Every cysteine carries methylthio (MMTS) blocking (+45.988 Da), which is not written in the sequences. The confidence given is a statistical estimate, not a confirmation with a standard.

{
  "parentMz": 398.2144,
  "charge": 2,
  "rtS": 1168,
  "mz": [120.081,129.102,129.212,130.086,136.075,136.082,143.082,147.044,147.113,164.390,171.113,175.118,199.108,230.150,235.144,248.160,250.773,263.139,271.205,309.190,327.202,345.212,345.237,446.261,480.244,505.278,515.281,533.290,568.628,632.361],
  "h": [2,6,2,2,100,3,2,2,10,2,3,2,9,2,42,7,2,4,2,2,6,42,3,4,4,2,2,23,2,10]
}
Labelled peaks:
m/z 129.102: y1-H2O
m/z 130.086: y1-NH3
m/z 136.075: Imm-Y
m/z 147.113: y1
m/z 171.113: int(TP-CO)
m/z 199.108: int(TP)
m/z 230.150: y2-H2O
m/z 235.144: a2
m/z 248.160: y2
m/z 263.139: b2
m/z 327.202: y3-H2O
m/z 345.212: y3
m/z 446.261: y4
m/z 515.281: y5-H2O
m/z 533.290: y5
m/z 632.361: y6
Match: YVSTPTK (prob. 99%)
Monoisotopic mass: 794.4174 Da
Precursor error: -4.0 ppm
Intensity explained: 90%
Backbone bonds with an ion: 6 of 6
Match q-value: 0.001
Precursor neutral mass: 794.414 Da

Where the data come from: The sample originates from Marchantia polymorpha. The peptides result from digestion with trypsin. Note that the data were acquired on Orbitrap Exploris 480 with HCD fragmentation.